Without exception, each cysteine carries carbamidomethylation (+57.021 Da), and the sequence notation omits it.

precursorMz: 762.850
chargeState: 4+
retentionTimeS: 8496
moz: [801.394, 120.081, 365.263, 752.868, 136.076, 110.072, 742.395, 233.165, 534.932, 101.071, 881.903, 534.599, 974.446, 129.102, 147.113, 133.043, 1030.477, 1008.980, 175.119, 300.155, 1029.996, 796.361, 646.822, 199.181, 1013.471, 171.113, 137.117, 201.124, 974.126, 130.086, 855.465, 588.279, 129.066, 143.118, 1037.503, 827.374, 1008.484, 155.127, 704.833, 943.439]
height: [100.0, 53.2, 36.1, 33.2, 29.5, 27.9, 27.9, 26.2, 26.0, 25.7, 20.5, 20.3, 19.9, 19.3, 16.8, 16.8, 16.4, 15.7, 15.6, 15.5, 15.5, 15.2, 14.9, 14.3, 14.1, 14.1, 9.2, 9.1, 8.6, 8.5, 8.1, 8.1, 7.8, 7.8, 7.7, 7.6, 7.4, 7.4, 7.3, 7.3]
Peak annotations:
mz,ion
175.119,y1
855.465,y7
646.822,y10 2+
752.868,y12 2+
801.394,y13 2+
534.599,y13 3+
129.066,b2
101.071,a2
201.124,int(IS)
110.072,Imm-H
120.081,Imm-F
133.043,Imm-C(cam)
136.076,Imm-Y
534.932,y13 3+ M+1
Top candidate: GAPETLHSMFSQCPPDYHHIHTEISR selected as M+1 45%; or GAPETLHSMFSQ[+0.9840]CPPDYHHIHTEISR 45%
Either deamidation, or the instrument picked a heavier isotope.
From protein: Endoplasmic reticulum transmembrane helix translocase (ATP13A1, Q9HD20)
Location: 655-680

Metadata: The sample was taken from Homo sapiens. Sample details: material: formalin-fixed paraffin-embedded tumor tissue; clinical group: diffuse large B-cell lymphoma; mixed: patient tumor and super-SILAC cell line standard; extract: tryptic peptides, strong anion exchange fractionation. Digestion: trypsin. Frag. method: HCD.